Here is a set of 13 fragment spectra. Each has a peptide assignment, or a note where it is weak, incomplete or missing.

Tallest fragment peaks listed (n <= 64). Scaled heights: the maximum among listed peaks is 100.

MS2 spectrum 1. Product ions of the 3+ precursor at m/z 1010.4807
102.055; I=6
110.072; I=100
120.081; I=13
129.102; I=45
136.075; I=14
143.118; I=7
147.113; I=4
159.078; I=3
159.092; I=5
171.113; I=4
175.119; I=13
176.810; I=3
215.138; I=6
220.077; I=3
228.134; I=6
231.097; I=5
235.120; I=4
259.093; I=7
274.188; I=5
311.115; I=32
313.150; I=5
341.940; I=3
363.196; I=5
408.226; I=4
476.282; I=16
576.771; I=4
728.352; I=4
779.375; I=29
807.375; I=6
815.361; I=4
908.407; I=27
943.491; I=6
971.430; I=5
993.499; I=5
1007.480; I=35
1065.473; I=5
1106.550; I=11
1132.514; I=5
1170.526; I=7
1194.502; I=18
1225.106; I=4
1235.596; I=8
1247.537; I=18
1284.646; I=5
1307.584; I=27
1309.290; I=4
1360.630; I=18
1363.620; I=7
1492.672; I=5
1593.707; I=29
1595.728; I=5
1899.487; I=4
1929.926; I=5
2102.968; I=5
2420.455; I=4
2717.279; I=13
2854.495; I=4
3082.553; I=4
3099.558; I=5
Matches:
#1 DRFTAESYTVLGDTLIDGGEHYWEVR (good)
Peak identities:
175.119,y1
274.188,y2
1132.514,y9
1247.537,y10
1360.630,y11
807.375,b7
1170.526,b10
728.352,b13(2+)
779.375,y13-17(2+)
576.771,b10-18(2+)
102.055,immonium E
110.072,immonium H
120.081,immonium F
136.075,immonium Y
159.092,immonium W

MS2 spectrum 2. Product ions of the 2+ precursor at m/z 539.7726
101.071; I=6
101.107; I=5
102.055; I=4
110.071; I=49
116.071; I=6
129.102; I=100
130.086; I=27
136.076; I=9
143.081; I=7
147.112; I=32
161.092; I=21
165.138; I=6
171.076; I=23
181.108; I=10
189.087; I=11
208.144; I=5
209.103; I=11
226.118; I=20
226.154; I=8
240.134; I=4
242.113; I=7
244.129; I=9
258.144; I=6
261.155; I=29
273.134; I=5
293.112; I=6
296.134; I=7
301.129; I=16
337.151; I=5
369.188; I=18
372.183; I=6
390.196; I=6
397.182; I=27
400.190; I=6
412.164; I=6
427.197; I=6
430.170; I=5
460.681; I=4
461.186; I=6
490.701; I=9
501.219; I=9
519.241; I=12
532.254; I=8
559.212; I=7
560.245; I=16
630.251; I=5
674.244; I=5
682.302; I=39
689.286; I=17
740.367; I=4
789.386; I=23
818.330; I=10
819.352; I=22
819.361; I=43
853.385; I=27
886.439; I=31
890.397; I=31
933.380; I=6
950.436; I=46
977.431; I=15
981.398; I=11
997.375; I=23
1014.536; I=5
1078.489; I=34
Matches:
#1 KPPM(+15.99)NGYQK (good)
Peak identities:
147.112,y1
853.385,y7
427.197,y7(2+)
950.436,y8
226.154,b2
129.102,y1-18
130.086,y1-17
258.144,y2-17
789.386,y7-64
886.439,y8-64
208.144,b2-18
740.367,b7-64
101.107,a1
101.071,immonium Q
136.076,immonium Y

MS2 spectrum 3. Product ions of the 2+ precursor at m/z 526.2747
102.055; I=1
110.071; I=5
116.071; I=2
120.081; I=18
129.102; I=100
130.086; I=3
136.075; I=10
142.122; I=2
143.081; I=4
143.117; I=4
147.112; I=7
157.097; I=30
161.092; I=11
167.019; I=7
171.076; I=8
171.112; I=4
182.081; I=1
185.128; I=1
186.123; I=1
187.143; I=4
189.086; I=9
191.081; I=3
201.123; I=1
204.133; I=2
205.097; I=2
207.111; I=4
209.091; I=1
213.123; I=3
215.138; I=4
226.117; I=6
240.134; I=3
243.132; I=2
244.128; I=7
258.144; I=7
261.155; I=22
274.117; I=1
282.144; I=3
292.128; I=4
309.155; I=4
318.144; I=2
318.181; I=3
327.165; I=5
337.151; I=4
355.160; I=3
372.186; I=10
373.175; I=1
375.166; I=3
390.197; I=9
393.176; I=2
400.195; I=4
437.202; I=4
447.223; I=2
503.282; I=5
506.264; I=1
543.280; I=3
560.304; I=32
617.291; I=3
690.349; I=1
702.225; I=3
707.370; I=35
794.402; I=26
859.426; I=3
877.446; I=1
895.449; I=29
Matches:
#1 GVTSFGLENK (firm)
Peak identities:
147.112,y1
261.155,y2
390.197,y3
503.282,y4
560.304,y5
707.370,y6
794.402,y7
895.449,y8
157.097,b2
258.144,b3
130.086,y1-17
244.128,y2-17
372.186,y3-18
373.175,y3-17
543.280,y5-17
690.349,y6-17
877.446,y8-18
240.134,b3-18
327.165,b4-18
129.102,a2
143.117,internal GL-28
161.092,internal TS-28
171.076,internal TS-18
171.112,internal GL
189.086,internal TS
201.123,internal VT
205.097,internal FG
215.138,internal LE-28
243.132,internal LE
274.117,internal SFG-18
292.128,internal SFG
318.181,internal FGL
393.176,internal TSFG
447.223,internal FGLE
102.055,immonium E
120.081,immonium F

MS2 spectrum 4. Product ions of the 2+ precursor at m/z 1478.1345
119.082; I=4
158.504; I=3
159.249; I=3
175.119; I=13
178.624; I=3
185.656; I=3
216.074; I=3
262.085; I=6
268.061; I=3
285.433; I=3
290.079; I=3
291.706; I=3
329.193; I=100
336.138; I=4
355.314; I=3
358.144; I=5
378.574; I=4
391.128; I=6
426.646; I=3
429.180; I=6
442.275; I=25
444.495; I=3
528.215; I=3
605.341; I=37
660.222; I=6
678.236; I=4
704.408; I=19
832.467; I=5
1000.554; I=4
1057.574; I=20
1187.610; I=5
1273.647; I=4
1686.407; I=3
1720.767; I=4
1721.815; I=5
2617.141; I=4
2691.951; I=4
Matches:
#1 TC(+57.02)ETGEPMEAESGDTSSEGPAQVYLPGR (good)
Peak identities:
175.119,y1
329.193,y3
442.275,y4
605.341,y5
704.408,y6
832.467,y7
1000.554,y9
1057.574,y10
1273.647,y12
262.085,b2
391.128,b3
678.236,b6
660.222,b6-18
290.079,internal C(+57.02)E
358.144,internal EPM
429.180,internal PMEA

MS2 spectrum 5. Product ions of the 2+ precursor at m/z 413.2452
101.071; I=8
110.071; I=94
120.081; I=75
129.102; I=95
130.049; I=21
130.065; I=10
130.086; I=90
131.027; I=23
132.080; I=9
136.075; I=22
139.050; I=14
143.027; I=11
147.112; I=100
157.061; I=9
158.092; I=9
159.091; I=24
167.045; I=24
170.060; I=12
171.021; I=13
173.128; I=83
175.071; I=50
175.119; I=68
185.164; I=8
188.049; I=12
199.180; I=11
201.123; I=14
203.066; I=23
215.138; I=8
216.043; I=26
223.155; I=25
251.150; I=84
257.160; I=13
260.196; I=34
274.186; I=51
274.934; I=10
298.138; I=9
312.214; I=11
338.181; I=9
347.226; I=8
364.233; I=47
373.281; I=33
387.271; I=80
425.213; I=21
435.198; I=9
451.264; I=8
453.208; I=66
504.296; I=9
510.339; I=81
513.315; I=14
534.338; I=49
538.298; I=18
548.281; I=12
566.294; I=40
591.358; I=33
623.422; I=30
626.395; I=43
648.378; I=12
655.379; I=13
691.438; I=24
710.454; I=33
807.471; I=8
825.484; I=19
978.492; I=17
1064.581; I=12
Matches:
#1 DSLHLLK (firm)
Peak identities:
147.112,y1
260.196,y2
373.281,y3
510.339,y4
623.422,y5
312.214,y5(2+)
710.454,y6
203.066,b2
453.208,b4
566.294,b5
129.102,y1-18
130.086,y1-17
298.138,b3-18
435.198,b4-18
548.281,b5-18
175.071,a2
425.213,a4
538.298,a5
825.484,prec
338.181,internal SLH
364.233,internal LHL
451.264,internal SLHL
110.071,immonium H

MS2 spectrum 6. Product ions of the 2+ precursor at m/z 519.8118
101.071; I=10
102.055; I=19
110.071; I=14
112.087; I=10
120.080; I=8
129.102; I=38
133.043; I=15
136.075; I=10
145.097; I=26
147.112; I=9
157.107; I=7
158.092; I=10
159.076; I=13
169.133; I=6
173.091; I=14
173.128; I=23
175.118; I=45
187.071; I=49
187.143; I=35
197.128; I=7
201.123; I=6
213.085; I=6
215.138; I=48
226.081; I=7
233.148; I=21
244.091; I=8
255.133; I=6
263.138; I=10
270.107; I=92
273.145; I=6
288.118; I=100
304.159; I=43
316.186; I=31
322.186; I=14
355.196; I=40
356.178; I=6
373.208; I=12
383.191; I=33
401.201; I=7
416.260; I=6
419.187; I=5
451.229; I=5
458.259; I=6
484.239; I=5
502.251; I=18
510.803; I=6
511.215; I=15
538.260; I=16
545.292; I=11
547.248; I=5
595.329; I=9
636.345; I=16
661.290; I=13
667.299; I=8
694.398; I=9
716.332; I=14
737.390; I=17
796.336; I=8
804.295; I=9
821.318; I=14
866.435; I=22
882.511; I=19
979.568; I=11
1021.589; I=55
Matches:
#1 RPNNLVIGR (good)
Peak identities:
175.118,y1
882.511,y8
595.329,b5
694.398,b6
157.107,y1-18
158.092,y1-17
510.803,prec-18(2+)
112.087,immonium R-17

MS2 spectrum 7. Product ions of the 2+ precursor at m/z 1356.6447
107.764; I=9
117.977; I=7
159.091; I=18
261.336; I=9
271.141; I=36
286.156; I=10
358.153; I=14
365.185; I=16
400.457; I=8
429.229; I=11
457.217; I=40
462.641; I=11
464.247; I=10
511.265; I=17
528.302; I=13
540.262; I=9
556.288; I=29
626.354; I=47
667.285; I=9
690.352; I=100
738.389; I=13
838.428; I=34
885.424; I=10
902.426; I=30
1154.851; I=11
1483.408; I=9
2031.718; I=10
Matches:
#1 VWGNVVTVEWADPVEEPDPEVM(+15.99)AK (good)
Peak identities:
365.185,y3
464.247,y4
690.352,y6
902.426,y8
286.156,b2
457.217,b4
556.288,b5
626.354,y6-64
838.428,y8-64
738.389,b7-18
271.141,internal GNV
358.153,internal WGN
159.091,immonium W

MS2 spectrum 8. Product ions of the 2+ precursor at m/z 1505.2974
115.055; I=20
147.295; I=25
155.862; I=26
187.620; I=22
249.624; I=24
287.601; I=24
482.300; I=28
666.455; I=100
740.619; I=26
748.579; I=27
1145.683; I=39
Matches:
#1 DGAPEPGLTLPDLPEQFSPPDVAPPLLVK (tentative)
Peak identities:
666.455,y6
1145.683,y11
482.300,internal PGLTL

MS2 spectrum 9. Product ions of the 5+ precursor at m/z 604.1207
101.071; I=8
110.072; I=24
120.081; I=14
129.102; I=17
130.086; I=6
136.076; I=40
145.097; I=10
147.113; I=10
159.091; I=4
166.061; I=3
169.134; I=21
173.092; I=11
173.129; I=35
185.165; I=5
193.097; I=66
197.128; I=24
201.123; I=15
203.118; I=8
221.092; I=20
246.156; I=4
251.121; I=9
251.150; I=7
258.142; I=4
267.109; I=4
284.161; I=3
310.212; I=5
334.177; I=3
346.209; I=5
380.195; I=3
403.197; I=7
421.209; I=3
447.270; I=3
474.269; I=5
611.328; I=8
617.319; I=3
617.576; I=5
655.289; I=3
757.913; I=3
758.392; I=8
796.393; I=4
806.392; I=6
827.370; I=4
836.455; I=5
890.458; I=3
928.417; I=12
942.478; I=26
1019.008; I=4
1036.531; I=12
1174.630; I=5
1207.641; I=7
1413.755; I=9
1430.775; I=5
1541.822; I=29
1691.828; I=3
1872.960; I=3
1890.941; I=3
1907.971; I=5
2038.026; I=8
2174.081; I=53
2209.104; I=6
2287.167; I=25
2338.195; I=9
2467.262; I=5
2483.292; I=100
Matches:
#1 GYISIPVIHEQNVTRPAAQPSFHQAQK (firm)
Peak identities:
147.113,y1
346.209,y3
474.269,y4
611.328,y5
758.392,y6
942.478,y8
890.458,y16(2+)
1907.971,y17
1019.008,y18(2+)
2174.081,y19
2287.167,y20
2483.292,y22
221.092,b2
334.177,b3
421.209,b4
129.102,y1-18
130.086,y1-17
258.142,y2-17
1890.941,y17-17
403.197,b4-18
193.097,a2
169.134,internal PV-28
173.129,internal IS-28
197.128,internal PV
201.123,internal IS
251.150,internal IH
267.109,internal HE
310.212,internal IPV
380.195,internal IHE
447.270,internal PVIH
101.071,immonium Q
110.072,immonium H
120.081,immonium F
136.076,immonium Y

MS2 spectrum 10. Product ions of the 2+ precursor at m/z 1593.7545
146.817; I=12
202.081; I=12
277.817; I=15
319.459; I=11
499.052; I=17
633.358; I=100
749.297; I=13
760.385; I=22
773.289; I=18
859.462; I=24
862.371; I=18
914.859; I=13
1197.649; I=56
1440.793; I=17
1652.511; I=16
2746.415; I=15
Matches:
#1 (+42.01)-MDPSNWSSFIFQGHAQNPLQVGAELQSR (tentative)
Peak identities:
760.385,y7
859.462,y8
1197.649,y11
773.289,b6

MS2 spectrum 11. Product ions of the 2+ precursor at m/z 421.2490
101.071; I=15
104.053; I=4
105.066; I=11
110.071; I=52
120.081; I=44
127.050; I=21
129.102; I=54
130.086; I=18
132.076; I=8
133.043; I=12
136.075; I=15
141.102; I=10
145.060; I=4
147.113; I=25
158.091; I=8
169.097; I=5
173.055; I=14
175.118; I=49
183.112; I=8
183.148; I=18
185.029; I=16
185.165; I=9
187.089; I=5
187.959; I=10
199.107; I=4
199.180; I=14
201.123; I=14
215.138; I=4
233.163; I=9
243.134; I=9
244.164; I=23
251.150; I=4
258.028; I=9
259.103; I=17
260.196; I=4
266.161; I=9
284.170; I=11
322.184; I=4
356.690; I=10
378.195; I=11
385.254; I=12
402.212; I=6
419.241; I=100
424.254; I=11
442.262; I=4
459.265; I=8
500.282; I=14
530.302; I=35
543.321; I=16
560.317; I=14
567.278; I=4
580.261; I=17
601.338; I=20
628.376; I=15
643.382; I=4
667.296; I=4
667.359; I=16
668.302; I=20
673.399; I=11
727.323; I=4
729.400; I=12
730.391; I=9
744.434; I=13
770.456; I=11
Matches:
#1 APIYLHK (good)
Peak identities:
147.113,y1
284.170,y2
560.317,y4
673.399,y5
770.456,y6
169.097,b2
129.102,y1-18
130.086,y1-17
266.161,y2-18
141.102,a2
110.071,immonium H
136.075,immonium Y

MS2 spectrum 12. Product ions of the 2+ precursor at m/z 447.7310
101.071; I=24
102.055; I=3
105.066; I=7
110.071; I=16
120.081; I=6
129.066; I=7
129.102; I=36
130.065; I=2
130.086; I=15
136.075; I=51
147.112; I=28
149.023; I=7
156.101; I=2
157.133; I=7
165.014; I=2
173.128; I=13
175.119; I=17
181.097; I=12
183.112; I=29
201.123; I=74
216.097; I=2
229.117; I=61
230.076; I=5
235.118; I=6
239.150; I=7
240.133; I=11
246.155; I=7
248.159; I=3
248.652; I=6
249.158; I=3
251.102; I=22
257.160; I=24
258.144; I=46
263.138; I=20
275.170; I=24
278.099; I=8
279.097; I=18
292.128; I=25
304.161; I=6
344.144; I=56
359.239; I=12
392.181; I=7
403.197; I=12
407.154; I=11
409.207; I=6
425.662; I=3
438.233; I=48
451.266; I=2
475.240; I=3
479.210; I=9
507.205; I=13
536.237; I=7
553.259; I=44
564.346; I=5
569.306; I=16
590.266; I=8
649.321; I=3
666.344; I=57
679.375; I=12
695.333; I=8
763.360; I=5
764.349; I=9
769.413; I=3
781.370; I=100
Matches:
#1 IDIDYQK (firm)
Peak identities:
147.112,y1
275.170,y2
438.233,y3
553.259,y4
666.344,y5
781.370,y6
229.117,b2
129.102,y1-18
130.086,y1-17
257.160,y2-18
258.144,y2-17
536.237,y4-17
649.321,y5-17
763.360,y6-18
764.349,y6-17
201.123,a2
251.102,internal DY-28
279.097,internal DY
292.128,internal YQ
344.144,internal DID
392.181,internal IDY
407.154,internal DYQ
507.205,internal DIDY
101.071,immonium Q
136.075,immonium Y

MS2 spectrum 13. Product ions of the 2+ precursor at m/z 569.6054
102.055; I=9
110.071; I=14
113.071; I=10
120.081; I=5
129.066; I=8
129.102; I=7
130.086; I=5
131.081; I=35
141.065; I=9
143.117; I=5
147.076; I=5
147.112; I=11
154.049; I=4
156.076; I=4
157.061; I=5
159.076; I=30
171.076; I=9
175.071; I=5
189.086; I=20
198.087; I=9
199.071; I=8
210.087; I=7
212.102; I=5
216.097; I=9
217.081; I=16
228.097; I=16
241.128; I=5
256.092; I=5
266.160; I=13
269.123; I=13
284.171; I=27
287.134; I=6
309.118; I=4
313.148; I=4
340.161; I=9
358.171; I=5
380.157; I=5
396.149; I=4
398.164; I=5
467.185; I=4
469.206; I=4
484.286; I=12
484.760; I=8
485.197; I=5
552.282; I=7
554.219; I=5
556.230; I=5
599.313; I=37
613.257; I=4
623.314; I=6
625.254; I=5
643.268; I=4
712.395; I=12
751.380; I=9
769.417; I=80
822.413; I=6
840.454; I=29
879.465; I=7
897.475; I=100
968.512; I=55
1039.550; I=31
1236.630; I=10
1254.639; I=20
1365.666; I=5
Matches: no confident match

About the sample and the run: Sampled organism(s): Homo sapiens. Affinity-based chemoproteomics was used to find protein targets of the G9a/GLP inhibitor UNC0638 and its inactive control UNC0737. A biotinylated UNC0638 analogue on streptavidin beads enriched binders from MCF7 or PBMC lysates pre-incubated with DMSO, UNC0638 or UNC0737 as competitors. Digestion of the proteins employed trypsin. Instrument of acquisition: Q Exactive. Charge deconvolution was applied to those fragments whose charge was readable.